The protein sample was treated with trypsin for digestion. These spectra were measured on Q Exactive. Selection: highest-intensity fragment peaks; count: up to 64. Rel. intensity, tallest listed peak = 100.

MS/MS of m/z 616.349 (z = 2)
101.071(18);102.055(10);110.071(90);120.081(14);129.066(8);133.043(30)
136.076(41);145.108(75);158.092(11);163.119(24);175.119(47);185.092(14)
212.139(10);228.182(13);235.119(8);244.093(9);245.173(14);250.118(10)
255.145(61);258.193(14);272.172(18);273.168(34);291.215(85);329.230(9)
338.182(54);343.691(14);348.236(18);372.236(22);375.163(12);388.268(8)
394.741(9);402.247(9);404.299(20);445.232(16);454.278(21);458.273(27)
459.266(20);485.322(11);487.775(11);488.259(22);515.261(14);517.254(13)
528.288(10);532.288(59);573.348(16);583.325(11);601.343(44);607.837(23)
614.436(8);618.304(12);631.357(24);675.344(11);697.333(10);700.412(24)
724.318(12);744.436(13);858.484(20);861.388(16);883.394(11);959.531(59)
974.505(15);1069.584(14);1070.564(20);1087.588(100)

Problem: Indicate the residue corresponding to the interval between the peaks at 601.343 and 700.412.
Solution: A residue mass of 99.068, that of valine (V), matches the observed gap of 99.069.

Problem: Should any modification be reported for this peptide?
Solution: Yes, report an iTRAQ 4-plex tag on the N-terminus.

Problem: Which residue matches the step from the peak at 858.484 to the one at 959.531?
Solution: Spacing 101.047 -> threonine (T), residue mass 101.048.

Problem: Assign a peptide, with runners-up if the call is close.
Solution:
1. [iTRAQ4plex]-QTNLVPYPR - almost certain, 99%

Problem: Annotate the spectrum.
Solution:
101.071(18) Q immonium;102.055(10) unassigned;110.071(90) unassigned;120.081(14) unassigned;129.066(8) unassigned;133.043(30) unassigned
136.076(41) Y immonium;145.108(75) intact tag;158.092(11) y1-17;163.119(24) unassigned;175.119(47) y1;185.092(14) unassigned
212.139(10) unassigned;228.182(13) unassigned;235.119(8) unassigned;244.093(9) unassigned;245.173(14) a1;250.118(10) unassigned
255.145(61) y2-17;258.193(14) unassigned;272.172(18) y2;273.168(34) b1;291.215(85) unassigned;329.230(9) unassigned
338.182(54) unassigned;343.691(14) unassigned;348.236(18) unassigned;372.236(22) unassigned;375.163(12) unassigned;388.268(8) unassigned
394.741(9) unassigned;402.247(9) unassigned;404.299(20) unassigned;445.232(16) unassigned;454.278(21) unassigned;458.273(27) unassigned
459.266(20) unassigned;485.322(11) unassigned;487.775(11) unassigned;488.259(22) b3;515.261(14) y4-17;517.254(13) unassigned
528.288(10) unassigned;532.288(59) y4;573.348(16) a4;583.325(11) unassigned;601.343(44) b4;607.837(23) precursor-17^2+
614.436(8) unassigned;618.304(12) unassigned;631.357(24) y5;675.344(11) unassigned;697.333(10) unassigned;700.412(24) b5
724.318(12) unassigned;744.436(13) y6;858.484(20) y7;861.388(16) unassigned;883.394(11) unassigned;959.531(59) y8
974.505(15) unassigned;1069.584(14) unassigned;1070.564(20) unassigned;1087.588(100) unassigned

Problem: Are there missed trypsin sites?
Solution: Zero missed sites.